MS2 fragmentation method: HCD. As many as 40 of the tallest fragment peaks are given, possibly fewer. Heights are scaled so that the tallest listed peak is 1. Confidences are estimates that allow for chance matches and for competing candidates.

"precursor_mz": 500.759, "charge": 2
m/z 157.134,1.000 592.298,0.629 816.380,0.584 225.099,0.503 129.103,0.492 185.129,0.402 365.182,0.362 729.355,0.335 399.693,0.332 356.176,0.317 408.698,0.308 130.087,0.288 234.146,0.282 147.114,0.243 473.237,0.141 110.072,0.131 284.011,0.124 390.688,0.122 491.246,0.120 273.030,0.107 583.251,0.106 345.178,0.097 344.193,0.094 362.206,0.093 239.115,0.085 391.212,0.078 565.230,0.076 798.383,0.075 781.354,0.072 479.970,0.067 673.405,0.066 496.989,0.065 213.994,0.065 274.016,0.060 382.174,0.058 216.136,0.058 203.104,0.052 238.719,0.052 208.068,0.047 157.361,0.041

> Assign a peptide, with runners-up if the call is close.
ALSHTEQSK
Reliability: very high

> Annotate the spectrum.
110.07 -> imm(H), 129.10 -> y1-H2O, 130.09 -> y1-NH3, 147.11 -> y1, 157.13 -> a2, 185.13 -> b2, 216.14 -> y2-H2O, 225.10 -> int(SH), 234.15 -> y2, 239.12 -> int(HT), 344.19 -> y3-H2O, 345.18 -> y3-NH3, 356.18 -> y6-H2O 2+, 362.21 -> y3, 365.18 -> y6 2+, 391.21 -> b4-H2O, 399.69 -> y7-H2O 2+, 408.70 -> y7 2+, 473.24 -> y4-H2O, 491.25 -> y4, 592.30 -> y5, 729.36 -> y6, 798.38 -> y7-H2O

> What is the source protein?
Huntingtin-interacting protein 1-related protein (HIP1R, O75146), residues 534 to 542.

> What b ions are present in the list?
b2.